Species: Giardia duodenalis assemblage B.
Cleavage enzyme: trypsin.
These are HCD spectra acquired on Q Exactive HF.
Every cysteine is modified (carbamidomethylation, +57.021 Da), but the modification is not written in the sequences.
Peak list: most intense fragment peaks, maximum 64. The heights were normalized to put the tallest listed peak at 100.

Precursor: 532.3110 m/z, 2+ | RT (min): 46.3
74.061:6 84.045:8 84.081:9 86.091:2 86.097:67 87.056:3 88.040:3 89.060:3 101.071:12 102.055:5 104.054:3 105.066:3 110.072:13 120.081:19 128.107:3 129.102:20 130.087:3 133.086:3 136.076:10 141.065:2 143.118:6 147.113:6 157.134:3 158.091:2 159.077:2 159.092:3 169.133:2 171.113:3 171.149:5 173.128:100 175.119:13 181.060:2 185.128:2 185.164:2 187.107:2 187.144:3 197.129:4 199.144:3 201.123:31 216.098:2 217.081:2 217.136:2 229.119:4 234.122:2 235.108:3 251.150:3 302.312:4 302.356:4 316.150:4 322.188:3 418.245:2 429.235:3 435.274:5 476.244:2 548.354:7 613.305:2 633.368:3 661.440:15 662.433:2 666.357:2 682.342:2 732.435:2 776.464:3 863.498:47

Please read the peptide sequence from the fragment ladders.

The precursor at m/z 532.3110 with charge 2+ has a neutral mass of 1062.607 Da.

Series: y; read from: C-terminus; start: water plus a proton (19.018):
y1 175.119: +156.101 = R
y2 322.188: +147.069 = F
y3 435.274: +113.086 = L/I
y4 548.354: +113.080 = L/I
y5 661.440: +113.086 = L/I
y6 776.464: +115.024 = D
y7 863.498: +87.034 = S
From the last y ion to the whole peptide (MH+): 200.12 = maybe L/I + S, or T + V; order not shown

What the steps support is [200.12 Da]SDLLLFR; they leave the rest open. Leu and Ile weigh the same, so both are written L.

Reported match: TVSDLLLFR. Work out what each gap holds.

The gap of 200.12 is TV, calculated 200.116.
Total: 1062.607 Da calculated, 1062.607 Da from the precursor.

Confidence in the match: confident
Peak annotations:
  175.119 y1
  322.188 y2
  435.274 y3
  548.354 y4
  661.440 y5
  776.464 y6
  863.498 y7
  201.123 b2
  158.091 y1-17
  418.245 y3-17
  74.061 a1
  173.128 a2
  187.107 int VS
  229.119 int DL
  316.150 int SDL
  429.235 int SDLL
  86.097 immonium L/I
  88.040 immonium D
  120.081 immonium F